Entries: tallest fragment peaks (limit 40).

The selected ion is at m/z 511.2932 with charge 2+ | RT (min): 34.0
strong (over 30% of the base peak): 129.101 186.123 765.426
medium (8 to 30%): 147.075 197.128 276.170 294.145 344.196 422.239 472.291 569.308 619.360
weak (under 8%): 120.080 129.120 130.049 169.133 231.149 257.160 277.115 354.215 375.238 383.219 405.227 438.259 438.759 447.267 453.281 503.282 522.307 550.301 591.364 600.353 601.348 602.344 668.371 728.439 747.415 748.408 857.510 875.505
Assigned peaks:
ion	m/z
imm(F)	120.080
y1-NH3	130.049
y1	147.075
b3	257.160
y2-NH3	277.115
y2	294.145
internal PVF	344.196
b4	354.215
internal VFK	375.238
y6^2+	383.219
y3	422.239
b8^2+	438.259
y7-NH3^2+	438.759
y7^2+	447.267
b5	453.281
internal KPVF	472.291
internal VFKF	522.307
y4	569.308
b6	600.353
internal PVFKF	619.360
y5	668.371
b7	728.439
y6-NH3	748.408
y6	765.426
b8-H2O	857.510
b8	875.505
Match: AGKPVFKFQ
Assignment confidence: 0.99
Molecular formula: C50H76N12O11; Mass error: -3.7 ppm; Matched intensity: 49%; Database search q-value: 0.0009; Source protein: Secretoglobin family 1D member 1 (SCGB1D1, O95968); Location: 37-45; Measured neutral mass: 1020.572 Da; Order taken from the database: A1-G2

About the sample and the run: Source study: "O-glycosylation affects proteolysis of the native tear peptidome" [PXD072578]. The analysed material came from Homo sapiens. Experimental condition: material: tear fluid; extract: endogenous peptides (10 kDa filtrate). Sample preparation did not include digestion with a protease. Acquisition: HCD on Orbitrap Eclipse.